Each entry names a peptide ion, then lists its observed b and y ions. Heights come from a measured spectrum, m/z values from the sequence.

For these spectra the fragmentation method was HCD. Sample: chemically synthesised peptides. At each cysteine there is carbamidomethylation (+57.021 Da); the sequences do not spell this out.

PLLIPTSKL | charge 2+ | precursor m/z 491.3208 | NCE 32
132.102(3) y1
211.144(66) b2
260.197(10) y2
324.228(64) b3
329.710(1) y6^2
347.229(13) y3
437.312(11) b4
448.277(6) y4
545.329(100) y5
658.413(22) y6
771.497(23) y7
884.582(11) y8

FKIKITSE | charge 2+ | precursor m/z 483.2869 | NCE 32
148.060(43) y1
235.092(50) y2
276.171(33) b2
336.140(11) y3
366.244(2) b6^2
389.255(16) b3
409.760(26) b7^2
449.224(11) y4
517.350(5) b4
577.319(38) y5
630.434(7) b5
690.403(100) y6
731.481(7) b6
818.513(31) b7

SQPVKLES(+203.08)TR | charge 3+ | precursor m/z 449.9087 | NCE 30
175.119(6) y1
216.098(100) b2
313.151(2) b3
468.753(20) y6^2
518.288(3) y7^2
566.278(7) y3
566.814(22) y8^2
695.321(16) y4
808.405(35) y5
936.500(36) y6
1035.568(7) y7

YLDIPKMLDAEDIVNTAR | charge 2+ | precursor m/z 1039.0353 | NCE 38
175.119(15) y1
246.156(4) y2
277.155(38) b2
347.204(4) y3
392.182(100) b3
461.247(7) y4
505.266(1) b4
560.315(9) y5
673.399(38) y6
738.380(4) y13^2
786.906(10) y14^2
788.426(13) y7
861.454(2) b7
917.469(10) y8
988.506(42) y9
1103.533(28) y10
1216.617(29) y11
1347.657(29) y12
1475.752(7) y13
1572.805(27) y14

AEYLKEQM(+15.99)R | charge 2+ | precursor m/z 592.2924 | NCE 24
175.119(5) y1
201.087(24) b2
322.154(5) y2
354.179(7) y5^2
364.150(53) b3
410.721(16) y6^2
450.213(13) y3
477.234(19) b4
492.253(100) y7^2
556.774(13) y8^2
579.255(59) y4
605.329(2) b5
707.350(52) y5
734.372(12) b6
820.435(20) y6
862.430(2) b7
983.498(15) y7
1009.466(4) b8

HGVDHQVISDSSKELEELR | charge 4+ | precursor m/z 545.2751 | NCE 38
175.119(25) y1
195.088(12) b2
273.625(12) b5^2
288.203(43) y2
294.156(8) b3
337.654(100) b6^2
387.188(36) b7^2
409.183(45) b4
417.246(19) y3
443.730(8) b8^2
458.759(8) y7^2
502.275(2) y8^2
544.760(7) b10^2
545.791(10) y9^2
546.242(29) b5
546.288(22) y4
588.276(1) b11^2
603.304(5) y10^2
646.820(16) y11^2
659.372(61) y5
674.300(14) b6
703.362(8) y12^2
752.896(1) y13^2
773.369(9) b7
788.415(68) y6
886.453(2) b8
916.510(13) y7
1003.542(8) y8
1090.574(9) y9
1205.601(6) y10
1292.633(12) y11

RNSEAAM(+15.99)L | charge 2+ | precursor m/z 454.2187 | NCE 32
132.102(10) y1
271.151(1) b2
279.137(12) y2
279.635(5) b5^2
315.154(4) b6^2
388.671(2) b7^2
487.226(16) b4
558.263(45) b5
629.300(100) b6
776.336(18) b7

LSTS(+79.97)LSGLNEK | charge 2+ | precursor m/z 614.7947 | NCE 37
147.113(30) y1
201.123(31) b2
276.155(13) y2
390.198(37) y3
503.282(9) y4
560.304(40) y5
647.336(100) y6
760.420(20) y7
927.418(5) y8
1115.498(6) y10

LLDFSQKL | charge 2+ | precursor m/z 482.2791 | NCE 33
132.102(100) y1
227.175(34) b2
260.197(40) y2
342.202(28) b3
388.255(9) y3
416.732(8) b7^2
475.287(26) y4
622.356(28) y5
737.383(77) y6
832.456(36) b7
850.467(26) y7